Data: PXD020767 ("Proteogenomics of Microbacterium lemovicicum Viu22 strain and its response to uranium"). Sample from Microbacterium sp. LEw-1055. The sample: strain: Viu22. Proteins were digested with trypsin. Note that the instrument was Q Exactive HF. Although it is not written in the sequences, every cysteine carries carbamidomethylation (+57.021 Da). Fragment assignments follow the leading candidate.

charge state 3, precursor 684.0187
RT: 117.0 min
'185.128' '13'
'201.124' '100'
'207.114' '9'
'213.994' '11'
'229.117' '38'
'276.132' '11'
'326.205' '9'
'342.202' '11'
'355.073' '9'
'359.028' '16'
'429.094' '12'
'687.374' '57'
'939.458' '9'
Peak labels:
  687.37 y6
  939.46 y8 +HD
  229.12 b2 +DI
  342.20 b3 +L
  201.12 a2
  185.13 int. LA
  276.13 int. FQ
Possible sequences:
* DILAYFFQIHDPSTLNR [0.90]
Mods: none | Matched intensity: 78% | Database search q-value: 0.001 | Neutral mass: 2049.034 Da | Order not fixed by the main ion series: D1-I2, A4-I9, H10-D11, P12-R17